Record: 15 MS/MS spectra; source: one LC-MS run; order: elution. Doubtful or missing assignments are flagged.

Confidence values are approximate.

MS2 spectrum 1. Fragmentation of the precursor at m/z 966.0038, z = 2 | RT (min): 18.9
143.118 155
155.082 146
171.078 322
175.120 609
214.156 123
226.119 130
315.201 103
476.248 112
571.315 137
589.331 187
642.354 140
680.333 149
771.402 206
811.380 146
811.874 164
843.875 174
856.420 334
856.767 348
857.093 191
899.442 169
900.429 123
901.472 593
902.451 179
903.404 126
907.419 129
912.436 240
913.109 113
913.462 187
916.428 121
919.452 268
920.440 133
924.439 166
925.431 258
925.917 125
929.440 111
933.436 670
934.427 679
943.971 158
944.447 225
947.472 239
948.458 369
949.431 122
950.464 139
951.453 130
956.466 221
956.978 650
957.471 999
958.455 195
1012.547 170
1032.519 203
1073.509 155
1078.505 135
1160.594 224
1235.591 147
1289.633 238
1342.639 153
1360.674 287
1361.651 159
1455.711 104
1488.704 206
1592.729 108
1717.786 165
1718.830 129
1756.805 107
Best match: K(+14.02)ATQQAEQLSNELATER (90%)
Peak identities: p-NH3(2+) (957.471); p-H2O(2+) (956.978); y1 (175.120); y12 (1360.674); y8 (919.452); y11 (1289.633); y10 (1160.594); b7 (771.402); y13 (1488.704); y9 (1032.519); y5 (589.331); b9 (1012.547); b8 (899.442); b12 (1342.639); b6 (642.354); b5 (571.315); b2 (214.156); y4 (476.248); b3 (315.201)

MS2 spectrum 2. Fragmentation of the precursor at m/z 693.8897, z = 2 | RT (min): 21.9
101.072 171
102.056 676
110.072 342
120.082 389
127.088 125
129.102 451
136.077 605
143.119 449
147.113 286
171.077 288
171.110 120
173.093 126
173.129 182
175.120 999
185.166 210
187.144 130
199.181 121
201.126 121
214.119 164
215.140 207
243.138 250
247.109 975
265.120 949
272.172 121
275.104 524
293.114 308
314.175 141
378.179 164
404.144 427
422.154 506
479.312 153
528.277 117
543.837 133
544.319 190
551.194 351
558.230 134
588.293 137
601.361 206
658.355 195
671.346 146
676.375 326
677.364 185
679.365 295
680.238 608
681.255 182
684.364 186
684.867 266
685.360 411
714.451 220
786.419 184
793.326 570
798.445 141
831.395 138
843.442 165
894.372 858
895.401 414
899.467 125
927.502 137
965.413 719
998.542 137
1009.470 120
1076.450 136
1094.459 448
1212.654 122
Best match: AGGDETK(+14.02)LLVVDR (60%); or AGGDE(+14.02)TKLLVVDR (5%)
Positional isomers that this scan does not fully resolve.
Peak identities (top candidate): y1 (175.120); Imm-E (102.056); p-NH3(2+) (685.360); p-H2O(2+) (684.867); y6 (714.451); y5 (601.361); y12(2+) (658.355); a2 (101.072); y8(2+) (479.312); b10 (998.542); y9(2+) (543.837); b9 (899.467); b12 (1212.654)

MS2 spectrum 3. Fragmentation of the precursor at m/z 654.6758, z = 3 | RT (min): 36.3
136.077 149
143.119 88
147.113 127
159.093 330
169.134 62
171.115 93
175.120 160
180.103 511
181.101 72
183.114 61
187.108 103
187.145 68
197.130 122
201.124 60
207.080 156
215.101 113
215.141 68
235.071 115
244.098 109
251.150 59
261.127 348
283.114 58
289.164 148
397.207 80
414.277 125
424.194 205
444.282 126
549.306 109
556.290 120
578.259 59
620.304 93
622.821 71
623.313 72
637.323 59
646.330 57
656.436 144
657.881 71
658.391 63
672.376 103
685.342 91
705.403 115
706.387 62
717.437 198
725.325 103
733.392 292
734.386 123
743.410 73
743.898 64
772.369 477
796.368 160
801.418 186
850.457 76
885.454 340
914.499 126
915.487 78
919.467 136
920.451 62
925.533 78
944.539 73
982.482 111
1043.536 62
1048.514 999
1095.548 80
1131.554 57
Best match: K(+14.02)GFSEGLWEIENNPTVK (85%)
Peak identities: b9 (1048.514); Imm-W (159.093); b7 (733.392); y7 (801.418); b8 (919.467); y1 (147.113); y4 (444.282); y8 (914.499); y6 (672.376); b6 (620.304); y9 (1043.536); b2-NH3 (183.114)

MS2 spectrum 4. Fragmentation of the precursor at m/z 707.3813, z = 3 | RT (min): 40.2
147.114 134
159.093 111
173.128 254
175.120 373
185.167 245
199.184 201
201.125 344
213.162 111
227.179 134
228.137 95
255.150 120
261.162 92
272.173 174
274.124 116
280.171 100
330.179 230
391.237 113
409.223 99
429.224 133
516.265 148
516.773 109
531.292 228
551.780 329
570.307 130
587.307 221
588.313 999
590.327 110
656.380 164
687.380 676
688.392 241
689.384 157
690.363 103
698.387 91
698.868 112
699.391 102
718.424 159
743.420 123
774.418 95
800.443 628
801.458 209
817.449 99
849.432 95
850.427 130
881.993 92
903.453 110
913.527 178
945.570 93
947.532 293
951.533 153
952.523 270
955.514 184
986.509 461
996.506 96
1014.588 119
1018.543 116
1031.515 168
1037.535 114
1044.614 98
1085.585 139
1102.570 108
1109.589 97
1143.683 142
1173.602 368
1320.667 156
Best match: K(+14.02)LLEM(+15.99)EEQAAFLVGSATPR (45%); or KLLE(+14.02)M(+15.99)EEQAAFLVGSATPR (20%); or KLLEM(+15.99)E(+14.02)EQAAFLVGSATPR (20%)
Positional isomers that this scan does not fully resolve.
Peak identities (top candidate): y6 (588.313); y7 (687.380); y1 (175.120); b10 (1173.602); b9(2+) (551.780); y9 (947.532); y5 (531.292); y2 (272.173); b8 (1031.515); b11 (1320.667); b8(2+) (516.265); y6-H2O (570.307); y2-NH3 (255.150); b7 (903.453); b10-CH4SO (1109.589); b6 (774.418)

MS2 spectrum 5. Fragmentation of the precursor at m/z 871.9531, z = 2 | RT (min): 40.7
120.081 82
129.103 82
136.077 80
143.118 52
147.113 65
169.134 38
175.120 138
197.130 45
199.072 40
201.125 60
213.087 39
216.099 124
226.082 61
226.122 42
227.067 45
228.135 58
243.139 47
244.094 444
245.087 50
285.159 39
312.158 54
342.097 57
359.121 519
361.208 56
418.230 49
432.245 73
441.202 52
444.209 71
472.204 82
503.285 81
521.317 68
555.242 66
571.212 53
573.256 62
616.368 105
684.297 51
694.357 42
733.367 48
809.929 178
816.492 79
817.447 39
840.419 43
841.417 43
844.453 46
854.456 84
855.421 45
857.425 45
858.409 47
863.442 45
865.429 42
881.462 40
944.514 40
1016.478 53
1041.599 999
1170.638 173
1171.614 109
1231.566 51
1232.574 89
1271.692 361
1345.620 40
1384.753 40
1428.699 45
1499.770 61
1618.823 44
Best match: NEDITEPQSILAAAE(+14.02)K (85%)
Peak identities: y10 (1041.599); b3 (359.121); b2 (244.094); y12 (1271.692); y11 (1170.638); a2 (216.099); y6 (616.368); y1-H2O (129.103); b4 (472.204); y5 (503.285); y8 (816.492); y4 (432.245); a4 (444.209); b5-H2O (555.242); y1 (147.113); b5 (573.256); b2-H2O (226.082); internal SI (201.125); b3-NH3 (342.097); y3 (361.208); b2-NH3 (227.067); p-NH3(2+) (863.442)

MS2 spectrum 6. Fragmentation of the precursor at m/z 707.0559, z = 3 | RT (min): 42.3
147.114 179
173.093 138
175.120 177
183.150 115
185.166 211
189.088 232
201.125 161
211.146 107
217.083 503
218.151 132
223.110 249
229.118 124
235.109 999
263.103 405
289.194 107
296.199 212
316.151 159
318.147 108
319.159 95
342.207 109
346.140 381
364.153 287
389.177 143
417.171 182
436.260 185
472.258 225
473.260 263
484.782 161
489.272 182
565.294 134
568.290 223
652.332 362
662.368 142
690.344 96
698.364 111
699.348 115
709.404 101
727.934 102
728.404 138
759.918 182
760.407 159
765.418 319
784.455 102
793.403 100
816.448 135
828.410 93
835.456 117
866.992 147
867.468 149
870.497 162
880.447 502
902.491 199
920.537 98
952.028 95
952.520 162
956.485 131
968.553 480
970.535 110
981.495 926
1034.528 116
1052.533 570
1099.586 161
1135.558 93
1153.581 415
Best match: SEVATLTAAGK(+14.02)EVM(+15.99)LVGIGDK (25%); or SEVATLTAAGKE(+14.02)VM(+15.99)LVGIGDK (10%)
Positional isomers that this scan does not fully resolve.
Peak identities (top candidate): b2 (217.083); a2 (189.088); y18(2+) (902.491); y5 (489.272); y15(2+) (759.918); y1 (147.114); y18-CH4SO(2+) (870.497); b3 (316.151); y17(2+) (866.992); y16(2+) (816.448); b17-H2O(2+) (835.456); y7-H2O(2+) (342.207); y8-CH4SO (784.455); y19(2+) (952.028); y3 (319.159)

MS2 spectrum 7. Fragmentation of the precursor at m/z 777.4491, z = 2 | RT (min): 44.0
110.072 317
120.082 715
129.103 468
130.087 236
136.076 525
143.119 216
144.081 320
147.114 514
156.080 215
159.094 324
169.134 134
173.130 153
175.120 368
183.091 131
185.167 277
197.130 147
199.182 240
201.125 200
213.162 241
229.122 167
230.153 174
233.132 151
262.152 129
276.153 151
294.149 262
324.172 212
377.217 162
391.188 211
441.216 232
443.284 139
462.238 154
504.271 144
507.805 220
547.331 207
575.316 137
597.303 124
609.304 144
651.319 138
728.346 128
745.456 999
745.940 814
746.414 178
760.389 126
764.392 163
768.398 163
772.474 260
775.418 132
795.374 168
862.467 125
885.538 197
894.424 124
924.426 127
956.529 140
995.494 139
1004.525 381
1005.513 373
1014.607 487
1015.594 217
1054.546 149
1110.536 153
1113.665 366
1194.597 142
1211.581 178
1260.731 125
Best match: (+28.03)-KVFLQQLEVFM(+15.99)K (65%); or K(+28.03)VFLQQLEVFM(+15.99)K (5%)
Positional isomers that this scan does not fully resolve.
Peak identities (top candidate): Imm-F (120.082); y1 (147.114); b8 (1014.607); y1-H2O (129.103); b9 (1113.665); y2 (294.149); b6 (772.474); y1-NH3 (130.087); y3 (441.216); b8(2+) (507.805); b7 (885.538); y2-CH4SO (230.153); y6-H2O (764.392); y3-CH4SO (377.217); b7(2+) (443.284); y5-H2O (651.319); b10 (1260.731)

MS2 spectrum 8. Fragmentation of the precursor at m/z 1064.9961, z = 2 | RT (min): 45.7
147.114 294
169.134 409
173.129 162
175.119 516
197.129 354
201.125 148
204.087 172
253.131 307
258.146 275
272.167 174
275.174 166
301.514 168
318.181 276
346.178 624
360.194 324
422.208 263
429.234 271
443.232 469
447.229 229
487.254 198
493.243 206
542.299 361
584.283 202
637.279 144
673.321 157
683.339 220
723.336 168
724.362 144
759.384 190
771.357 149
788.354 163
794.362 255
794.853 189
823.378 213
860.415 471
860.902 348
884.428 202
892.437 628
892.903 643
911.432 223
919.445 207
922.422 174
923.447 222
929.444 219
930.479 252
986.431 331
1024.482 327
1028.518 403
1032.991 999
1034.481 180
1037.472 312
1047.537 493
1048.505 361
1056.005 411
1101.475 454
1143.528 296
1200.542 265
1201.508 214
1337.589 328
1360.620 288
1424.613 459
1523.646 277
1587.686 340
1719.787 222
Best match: (+27.99)-LGFPVYSHVDYSNEAM(+15.99)QK (90%)
Peak identities: p-CH4SO(2+) (1032.991); b3 (346.178); b4 (443.232); y12 (1424.613); y9 (1101.475); p-H2O(2+) (1056.005); b9 (1028.518); b5 (542.299); y13 (1587.686); y8 (986.431); y11 (1337.589); internal PVY (360.194); y1 (147.114); y12-CH4SO (1360.620); a3 (318.181); y2-NH3 (258.146); y10 (1200.542); y3 (422.208); internal PVYS (447.229); b8-H2O (911.432); b8 (929.444); y7 (823.378); y4 (493.243); internal PVYSH (584.283); y2 (275.174)

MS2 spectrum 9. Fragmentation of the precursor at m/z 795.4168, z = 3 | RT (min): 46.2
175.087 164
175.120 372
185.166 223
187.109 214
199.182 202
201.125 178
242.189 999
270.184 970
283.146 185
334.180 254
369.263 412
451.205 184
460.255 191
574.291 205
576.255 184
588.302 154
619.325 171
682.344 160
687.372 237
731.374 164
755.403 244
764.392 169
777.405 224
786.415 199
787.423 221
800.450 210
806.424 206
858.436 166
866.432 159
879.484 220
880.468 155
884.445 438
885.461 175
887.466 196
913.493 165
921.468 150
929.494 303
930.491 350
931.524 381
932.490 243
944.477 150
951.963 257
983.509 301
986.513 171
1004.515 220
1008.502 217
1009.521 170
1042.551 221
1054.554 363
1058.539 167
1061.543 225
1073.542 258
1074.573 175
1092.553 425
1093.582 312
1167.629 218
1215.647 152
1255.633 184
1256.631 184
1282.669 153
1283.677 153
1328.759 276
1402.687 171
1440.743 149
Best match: (+57.02)-VLVIGM(+15.99)GNSGTDIAVEASHLAEK (60%)
Peak identities: a2 (242.189); b2 (270.184); y8 (884.445); y10 (1054.554); y9 (983.509); y19(2+) (951.963); y6-NH3(2+) (334.180); y7 (755.403); y11 (1167.629); y20(2+) (1008.502); y15(2+) (764.392); y8-H2O (866.432); y12 (1282.669); y12 iso1 (1283.677); b9 (944.477); y14 (1440.743)

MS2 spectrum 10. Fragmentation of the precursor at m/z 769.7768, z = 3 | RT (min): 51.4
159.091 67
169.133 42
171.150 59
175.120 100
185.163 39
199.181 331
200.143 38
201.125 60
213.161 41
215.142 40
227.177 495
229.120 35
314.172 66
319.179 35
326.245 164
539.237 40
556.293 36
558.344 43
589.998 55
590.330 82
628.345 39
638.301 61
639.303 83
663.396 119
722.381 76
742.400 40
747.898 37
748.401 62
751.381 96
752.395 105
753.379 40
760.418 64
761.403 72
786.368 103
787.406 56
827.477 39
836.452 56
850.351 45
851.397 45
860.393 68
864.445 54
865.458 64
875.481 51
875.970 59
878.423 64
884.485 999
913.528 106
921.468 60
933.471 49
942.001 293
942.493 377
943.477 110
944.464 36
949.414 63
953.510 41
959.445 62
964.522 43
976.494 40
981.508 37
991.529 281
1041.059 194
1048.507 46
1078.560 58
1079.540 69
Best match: LLVVDPETDEQLQK(+28.03)LGVQVR (35%)
Peak identities: y15(2+) (884.485); b2 (227.177); a2 (199.181); y16(2+) (942.001); y17(2+) (991.529); y18(2+) (1041.059); b3 (326.245); y11(2+) (663.396); y1 (175.120); internal VVD (314.172); y15-NH3(2+) (875.970); b15(2+) (875.481); y16-NH3(2+) (933.471); y5 (558.344); internal LV (213.161); internal LV-CO (185.163)

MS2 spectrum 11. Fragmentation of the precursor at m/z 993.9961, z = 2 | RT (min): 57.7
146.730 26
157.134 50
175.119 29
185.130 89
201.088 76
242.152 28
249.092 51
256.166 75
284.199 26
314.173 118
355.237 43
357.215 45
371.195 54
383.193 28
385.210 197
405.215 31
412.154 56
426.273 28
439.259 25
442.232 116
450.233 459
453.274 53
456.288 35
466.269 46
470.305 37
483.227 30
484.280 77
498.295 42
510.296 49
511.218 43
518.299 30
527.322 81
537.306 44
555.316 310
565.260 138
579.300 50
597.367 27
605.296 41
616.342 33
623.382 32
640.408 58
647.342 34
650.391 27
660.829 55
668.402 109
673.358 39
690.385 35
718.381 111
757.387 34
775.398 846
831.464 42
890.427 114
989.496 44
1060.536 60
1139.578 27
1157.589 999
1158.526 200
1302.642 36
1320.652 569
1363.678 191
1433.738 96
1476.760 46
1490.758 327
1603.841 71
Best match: TM(+15.99)YVLPFSM(+31.99)GPVGSPLSR (40%)
Peak identities: y13 (1363.678); b3 (412.154); b2 (249.092); y14 (1476.760); b4 (511.218); y6 (616.342); a4 (483.227); y1 (175.119)

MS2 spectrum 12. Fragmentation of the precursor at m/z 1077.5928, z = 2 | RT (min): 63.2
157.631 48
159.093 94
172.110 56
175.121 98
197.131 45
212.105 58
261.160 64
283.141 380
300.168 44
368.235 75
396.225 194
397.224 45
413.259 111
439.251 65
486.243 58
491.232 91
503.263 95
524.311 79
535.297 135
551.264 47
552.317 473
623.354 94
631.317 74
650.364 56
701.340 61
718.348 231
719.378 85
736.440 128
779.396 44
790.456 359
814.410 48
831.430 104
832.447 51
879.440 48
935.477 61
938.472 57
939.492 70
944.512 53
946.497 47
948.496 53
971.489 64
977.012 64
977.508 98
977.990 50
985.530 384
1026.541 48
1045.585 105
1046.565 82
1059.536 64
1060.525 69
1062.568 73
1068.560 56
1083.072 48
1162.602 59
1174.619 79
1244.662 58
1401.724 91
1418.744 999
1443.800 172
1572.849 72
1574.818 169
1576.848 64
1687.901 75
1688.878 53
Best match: ALPGQLK(+27.99)PFETLLSQNQGGK (90%)
Peak identities: y13 (1418.744); internal PGQLK(+27.99) (552.317); y18(2+) (985.530); internal PGQ (283.141); y7 (718.348); internal LPGQ (396.225); y14 (1574.818); b7 (736.440); y8 (831.430); y18-NH3(2+) iso1 (977.508); y5 (503.263); y13-NH3 (1401.724); y11 (1174.619); y15 (1687.901); y6 (631.317); y18-NH3(2+) (977.012); y3 (261.160); p-H2O(2+) (1068.560); y9 (944.512); y8-NH3 (814.410); y14-NH3(2+) (779.396)

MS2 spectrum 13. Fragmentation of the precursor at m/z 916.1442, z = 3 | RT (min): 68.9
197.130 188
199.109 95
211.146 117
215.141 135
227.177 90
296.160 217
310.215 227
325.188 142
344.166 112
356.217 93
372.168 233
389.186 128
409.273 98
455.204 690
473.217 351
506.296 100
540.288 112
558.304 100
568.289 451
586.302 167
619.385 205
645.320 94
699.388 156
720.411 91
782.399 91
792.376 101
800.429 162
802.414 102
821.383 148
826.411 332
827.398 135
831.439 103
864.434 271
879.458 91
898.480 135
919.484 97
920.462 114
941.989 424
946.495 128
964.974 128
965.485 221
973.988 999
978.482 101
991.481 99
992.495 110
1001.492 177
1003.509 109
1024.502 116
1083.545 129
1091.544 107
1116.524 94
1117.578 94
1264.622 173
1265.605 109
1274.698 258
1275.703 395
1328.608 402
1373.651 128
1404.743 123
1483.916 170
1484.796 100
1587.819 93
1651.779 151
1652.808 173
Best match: (+57.02)-AGWTIITPPTPIIPDDHPLWM(+15.99)SSK (35%)
Peak identities: y17(2+) (973.988); b4-H2O (455.204); b5-H2O (568.289); b17(2+) (941.989); y11 (1328.608); b4 (473.217); y14(2+) (826.411); y7 (864.434); b3 (372.168); y17-NH3(2+) (965.485); internal TPP (296.160); internal PPTPII (619.385); internal TI-H2O (197.130); y8 (1001.492); b5 (586.302); b7 (800.429); b6 (699.388); internal TI (215.141); y17-H2O(2+) (964.974); internal PI (211.146); y18(2+) (1024.502); a3 (344.166); internal PPTPI (506.296); a5 (558.304); internal TP (199.109); y9 (1116.524); y14-CH4SO (1587.819); b8-H2O (879.458); internal II (227.177)

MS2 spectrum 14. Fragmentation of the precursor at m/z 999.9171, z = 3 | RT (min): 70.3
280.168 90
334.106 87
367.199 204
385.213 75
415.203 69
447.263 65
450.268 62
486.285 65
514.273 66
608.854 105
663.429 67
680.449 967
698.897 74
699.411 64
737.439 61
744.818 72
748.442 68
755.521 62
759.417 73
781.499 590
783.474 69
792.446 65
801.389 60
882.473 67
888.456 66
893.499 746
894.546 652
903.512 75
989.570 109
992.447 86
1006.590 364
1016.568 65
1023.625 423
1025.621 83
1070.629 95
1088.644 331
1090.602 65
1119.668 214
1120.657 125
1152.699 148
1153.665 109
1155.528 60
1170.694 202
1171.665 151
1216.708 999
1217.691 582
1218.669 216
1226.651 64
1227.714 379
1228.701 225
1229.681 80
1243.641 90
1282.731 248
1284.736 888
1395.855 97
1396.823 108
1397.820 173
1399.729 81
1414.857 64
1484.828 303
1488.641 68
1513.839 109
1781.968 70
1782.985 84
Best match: VTLATLK(+28.03)M(+15.99)SVQPTVSLGGFEITPPVVLR (35%)
Peak identities: b11 (1216.708); y6 (680.449); y12 (1284.736); y7 (781.499); y9 (1023.625); y11 (1227.714); y9-NH3 (1006.590); b10 (1088.644); y10 (1170.694); y13 (1397.820); y10-H2O (1152.699); y10-NH3 (1153.665); b9 (989.570); b11(2+) (608.854); b10-H2O (1070.629); b13-H2O(2+) (698.897); b14-H2O(2+) (748.442); y6-NH3 (663.429); y13(2+) (699.411)

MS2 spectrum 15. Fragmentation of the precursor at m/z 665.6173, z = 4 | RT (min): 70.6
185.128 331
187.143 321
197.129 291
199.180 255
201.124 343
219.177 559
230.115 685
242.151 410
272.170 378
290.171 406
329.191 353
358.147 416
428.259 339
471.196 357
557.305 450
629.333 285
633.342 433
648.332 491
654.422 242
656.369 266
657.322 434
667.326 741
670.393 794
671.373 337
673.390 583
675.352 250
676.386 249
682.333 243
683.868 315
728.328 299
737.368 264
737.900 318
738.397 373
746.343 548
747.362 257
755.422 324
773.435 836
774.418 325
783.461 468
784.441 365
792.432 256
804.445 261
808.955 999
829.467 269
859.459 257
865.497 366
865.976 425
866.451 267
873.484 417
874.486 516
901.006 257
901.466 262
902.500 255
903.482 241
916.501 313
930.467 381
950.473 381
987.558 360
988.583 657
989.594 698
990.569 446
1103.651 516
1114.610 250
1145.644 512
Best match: EVM(+15.99)LDAALALAAEISSK(+14.02)SPVAVQSTK (35%)
Peak identities: y16(2+) (808.955); y15(2+) (773.435); y13(2+) (673.390); b7 (746.343); y11 (1145.644); b3-H2O (358.147); b9 (930.467); y14(2+) iso1 (738.397); y17(2+) (865.497); a2 (201.124); y14(2+) (737.900); y9 (916.501); b7-H2O (728.328); y8 (829.467); y18(2+) (901.006)

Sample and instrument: The sample was sourced from Homo sapiens. Recorded for this sample: material: kidney biopsy, formalin-fixed paraffin-embedded; clinical group: focal segmental glomerulosclerosis (children). Peptides were produced with trypsin as the protease. The instrument in this experiment was Q Exactive HF; ions were fragmented by HCD.